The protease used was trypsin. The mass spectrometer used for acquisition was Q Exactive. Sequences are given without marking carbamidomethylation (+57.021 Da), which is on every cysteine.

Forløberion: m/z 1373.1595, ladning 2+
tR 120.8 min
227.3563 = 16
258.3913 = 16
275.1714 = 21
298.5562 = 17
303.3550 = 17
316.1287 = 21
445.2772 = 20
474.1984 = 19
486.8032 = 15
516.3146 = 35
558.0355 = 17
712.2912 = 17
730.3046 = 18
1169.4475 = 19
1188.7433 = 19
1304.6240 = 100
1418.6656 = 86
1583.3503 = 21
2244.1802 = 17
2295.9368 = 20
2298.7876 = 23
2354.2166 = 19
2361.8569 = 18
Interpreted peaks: 275.1714 [y2]; 316.1287 [int WE]; 445.2772 [y4]; 474.1984 [int PNFD]; 516.3146 [y5]; 712.2912 [b6-H2O]; 730.3046 [b6]; 1304.6240 [y11]; 1418.6656 [y12]
Best match: GLDWEELEELLNPNFDWEAAVQK 90%
Modifications: none
Formula: C125H181N29O41
Monoisotopic mass: 2744.2970 Da
Cleavages seen: 6 of 22
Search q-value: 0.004
Observed mass: 2744.304 Da